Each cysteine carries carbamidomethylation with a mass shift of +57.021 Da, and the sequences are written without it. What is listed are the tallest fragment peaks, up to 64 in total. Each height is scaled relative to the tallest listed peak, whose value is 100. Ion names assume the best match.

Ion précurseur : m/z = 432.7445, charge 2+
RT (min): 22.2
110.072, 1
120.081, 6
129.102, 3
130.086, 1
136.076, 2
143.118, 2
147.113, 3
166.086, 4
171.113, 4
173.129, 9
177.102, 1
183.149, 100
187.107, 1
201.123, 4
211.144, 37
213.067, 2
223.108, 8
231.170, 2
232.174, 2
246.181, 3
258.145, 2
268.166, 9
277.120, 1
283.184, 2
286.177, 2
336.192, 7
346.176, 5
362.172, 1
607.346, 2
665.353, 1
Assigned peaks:
147.113 → y1 +K
246.181 → y2 +V
607.346 → y5 +FVD
258.145 → b3 +SGL
129.102 → y1-H2O
130.086 → y1-NH3
120.081 → Imm-F
Proposed peptides:
#1 SGLFVDVK, about even

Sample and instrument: Taxonomy: Saccharomyces cerevisiae. Sample conditions: material: affinity-purified protein complexes from cell lysate; medium: YPD rich medium; time: grown to OD600 1.0; extract: anti-FLAG or IgG bead affinity purification, on-bead trypsin digest. enzyme=trypsin. The instrument in this experiment was Q Exactive HF; ions were fragmented by HCD.